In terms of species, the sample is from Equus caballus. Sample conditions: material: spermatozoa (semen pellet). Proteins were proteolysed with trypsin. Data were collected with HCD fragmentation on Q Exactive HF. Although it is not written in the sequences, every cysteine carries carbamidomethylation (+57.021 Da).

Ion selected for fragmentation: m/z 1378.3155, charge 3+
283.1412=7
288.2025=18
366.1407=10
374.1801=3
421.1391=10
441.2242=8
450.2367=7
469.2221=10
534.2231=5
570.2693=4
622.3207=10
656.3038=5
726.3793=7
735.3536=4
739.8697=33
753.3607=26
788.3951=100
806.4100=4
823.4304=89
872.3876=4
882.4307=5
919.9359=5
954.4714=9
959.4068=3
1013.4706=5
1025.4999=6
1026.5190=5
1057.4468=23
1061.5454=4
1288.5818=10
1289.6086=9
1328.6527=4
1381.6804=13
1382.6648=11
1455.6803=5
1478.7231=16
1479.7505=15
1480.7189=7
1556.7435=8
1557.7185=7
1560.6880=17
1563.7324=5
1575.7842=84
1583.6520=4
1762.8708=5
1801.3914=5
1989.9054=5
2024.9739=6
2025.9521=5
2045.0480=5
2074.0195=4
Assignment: SSMDLPPSGSTLNQWSTAGATPNAWPPPSATAMPPPEDLR, probability 90%
Share of listed intensity explained: 63% | Bond coverage: 12 of 39 | Neutral mass: 4131.925 Da
Identified fragments: {"283.1412": "internal-PNA", "288.2025": "y2+", "421.1391": "b4+", "450.2367": "internal-PPPSA", "469.2221": "y8-NH3++", "534.2231": "b5+", "726.3793": "y6+", "739.8697": "y14++", "788.3951": "y15++", "806.4100": "y7-NH3+", "823.4304": "y7+", "872.3876": "b9+", "954.4714": "y8+", "959.4068": "b10+", "1025.4999": "y9+", "1381.6804": "y13+", "1478.7231": "y14+", "1575.7842": "y15+"}